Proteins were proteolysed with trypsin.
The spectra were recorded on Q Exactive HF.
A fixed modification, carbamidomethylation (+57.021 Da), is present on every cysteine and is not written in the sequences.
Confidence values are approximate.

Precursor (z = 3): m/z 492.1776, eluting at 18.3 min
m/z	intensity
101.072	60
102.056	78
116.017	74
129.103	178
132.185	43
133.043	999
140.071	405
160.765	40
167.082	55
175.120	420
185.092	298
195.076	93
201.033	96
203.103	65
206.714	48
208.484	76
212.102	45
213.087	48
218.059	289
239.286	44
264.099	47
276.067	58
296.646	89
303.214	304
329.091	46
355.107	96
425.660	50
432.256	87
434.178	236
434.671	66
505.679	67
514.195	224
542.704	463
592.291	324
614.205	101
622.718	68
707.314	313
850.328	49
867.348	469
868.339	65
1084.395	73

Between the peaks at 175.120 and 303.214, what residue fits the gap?
Measured gap 128.094 versus residue mass 128.095: a match to lysine (K).

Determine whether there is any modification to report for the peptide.
Negative.

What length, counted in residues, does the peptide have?
Residues: 11.

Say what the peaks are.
{"175.120": "y(1) +R", "303.214": "y(2) +K", "432.256": "y(3) +E", "592.291": "y(4) +C", "296.646": "y(4)(2+)", "707.314": "y(5) +D", "867.348": "y(6) +C", "434.178": "y(6)(2+)", "514.195": "y(7)(2+) +C", "1084.395": "y(8) +G", "542.704": "y(8)(2+)", "622.718": "y(9)(2+) +C", "850.328": "y(6)-NH3", "425.660": "y(6)-NH3(2+)", "505.679": "y(7)-NH3(2+)", "614.205": "y(9)-NH3(2+)", "213.087": "b(2)-H2O", "102.056": "a(1)", "203.103": "a(2)", "218.059": "internal CG", "276.067": "internal CD", "133.043": "C(cam) immonium"}

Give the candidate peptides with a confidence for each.
1. ETCGCCDCEKR, probability 99%